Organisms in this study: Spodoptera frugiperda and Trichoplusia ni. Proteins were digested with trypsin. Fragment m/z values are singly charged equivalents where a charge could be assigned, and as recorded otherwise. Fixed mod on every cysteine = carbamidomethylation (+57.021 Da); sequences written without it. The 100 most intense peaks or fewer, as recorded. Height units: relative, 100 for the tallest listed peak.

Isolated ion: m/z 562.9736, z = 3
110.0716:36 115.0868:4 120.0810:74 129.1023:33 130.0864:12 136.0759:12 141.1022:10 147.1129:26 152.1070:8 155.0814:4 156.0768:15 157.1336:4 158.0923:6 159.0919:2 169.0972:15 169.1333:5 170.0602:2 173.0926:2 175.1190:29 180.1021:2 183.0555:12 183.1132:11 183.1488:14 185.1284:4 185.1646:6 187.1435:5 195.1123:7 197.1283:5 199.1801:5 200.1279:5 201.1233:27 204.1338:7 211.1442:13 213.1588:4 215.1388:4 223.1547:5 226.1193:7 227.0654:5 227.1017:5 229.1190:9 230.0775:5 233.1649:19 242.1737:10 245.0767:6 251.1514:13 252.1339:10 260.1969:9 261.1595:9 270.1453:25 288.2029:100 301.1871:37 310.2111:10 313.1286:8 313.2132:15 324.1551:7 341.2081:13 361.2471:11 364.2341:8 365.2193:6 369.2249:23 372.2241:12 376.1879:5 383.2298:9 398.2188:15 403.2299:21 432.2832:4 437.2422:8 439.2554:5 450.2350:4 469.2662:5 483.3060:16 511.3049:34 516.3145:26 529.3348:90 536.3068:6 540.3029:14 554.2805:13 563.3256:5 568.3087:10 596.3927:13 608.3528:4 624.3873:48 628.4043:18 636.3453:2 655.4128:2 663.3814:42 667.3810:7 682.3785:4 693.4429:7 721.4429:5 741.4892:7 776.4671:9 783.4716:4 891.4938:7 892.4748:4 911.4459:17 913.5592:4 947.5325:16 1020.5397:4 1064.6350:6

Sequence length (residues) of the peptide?
14 amino acid residues.

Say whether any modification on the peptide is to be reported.
No modification to report.

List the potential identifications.
#1 NDKPLVEDLFLDLR (very strong, 99%)

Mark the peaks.
immonium F 120.0810
y1-NH3 158.0923
y1 175.1190
b2 230.0775
y2 288.2029
int. PLV 310.2111
int. DLF 376.1879
y3 403.2299
y7-H2O²⁺ 437.2422
int. PLVE 439.2554
y4 516.3145
int. PLVED 554.2805
b5 568.3087
y5 663.3814
b6 667.3810
y6 776.4671
y7 891.4938
b8 911.4459
y8 1020.5397

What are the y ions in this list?
y1, y2, y3, y4, y5, y6, y7 and y8.

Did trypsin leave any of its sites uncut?
Missed cleavages: none.

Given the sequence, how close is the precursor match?
The calculated m/z equals 562.9736; accordingly, the error equals +0.1 ppm.